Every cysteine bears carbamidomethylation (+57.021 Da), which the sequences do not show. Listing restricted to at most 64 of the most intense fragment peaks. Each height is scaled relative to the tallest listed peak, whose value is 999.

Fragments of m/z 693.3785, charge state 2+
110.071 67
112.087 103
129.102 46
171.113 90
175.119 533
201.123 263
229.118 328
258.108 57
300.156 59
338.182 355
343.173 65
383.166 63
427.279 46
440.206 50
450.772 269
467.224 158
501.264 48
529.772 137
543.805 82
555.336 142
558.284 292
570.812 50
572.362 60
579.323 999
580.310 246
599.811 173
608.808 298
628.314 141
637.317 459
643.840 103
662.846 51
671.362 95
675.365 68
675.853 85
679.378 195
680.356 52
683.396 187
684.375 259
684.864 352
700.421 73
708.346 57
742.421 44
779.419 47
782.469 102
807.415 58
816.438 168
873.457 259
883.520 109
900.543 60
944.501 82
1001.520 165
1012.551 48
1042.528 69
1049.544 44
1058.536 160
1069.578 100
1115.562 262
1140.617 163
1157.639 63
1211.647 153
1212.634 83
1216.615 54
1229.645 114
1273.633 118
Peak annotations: 579.323 -> y11++; 175.119 -> y1+; 684.864 -> p-NH3++; 229.118 -> b2+; 450.772 -> y8++; 201.123 -> a2+; 684.375 -> p-H2O++; 683.396 -> y6-NH3+; 1140.617 -> y11-NH3+; 1211.647 -> b12+; 555.336 -> y5-NH3+; 883.520 -> y8-NH3+; 112.087 -> imm R-NH3; 643.840 -> y12++; 782.469 -> y7-NH3+; 1069.578 -> y10-NH3+; 543.805 -> y10++; 700.421 -> y6+; 1157.639 -> y11+; 900.543 -> y8+; 572.362 -> y5+; 300.156 -> b3+; 258.108 -> int(EAG); 570.812 -> y11-NH3++; 1012.551 -> y9-NH3+; 427.279 -> y3-NH3+
Peptide: VEAGETVQGALRR, probability 99%
Elemental formula: C57H100N20O20; Calculated mass: 1384.7423 Da; Share of listed intensity explained: 49%; Bonds covered: 7 of 12; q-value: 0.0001; Source protein: Nudix hydrolase domain-containing protein (FRAAL6310, Q0RC94); Order not fixed by the main ion series: G4-E5, T6-V7, G9-R12
Probable second peptide in the scan: IGTGGGAGHVIEYR/2 at m/z 693.86, with 171.113 -> b2+; 338.182 -> y2+; 467.224 -> y3+; 580.310 -> y4+; 679.378 -> y5+; 708.346 -> b9+; 807.415 -> b10+; 816.438 -> y6+; 873.457 -> y7+; 944.501 -> y8+; 1001.520 -> y9+; 1049.544 -> b12+; 1058.536 -> y10+; 1115.562 -> y11+; 1216.615 -> y12+; 1273.633 -> y13+

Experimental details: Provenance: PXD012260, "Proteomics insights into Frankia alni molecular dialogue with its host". This one is from Frankia alni ACN14a. Sample details: strain: ACN14a. Digest: trypsin. Run on Q Exactive.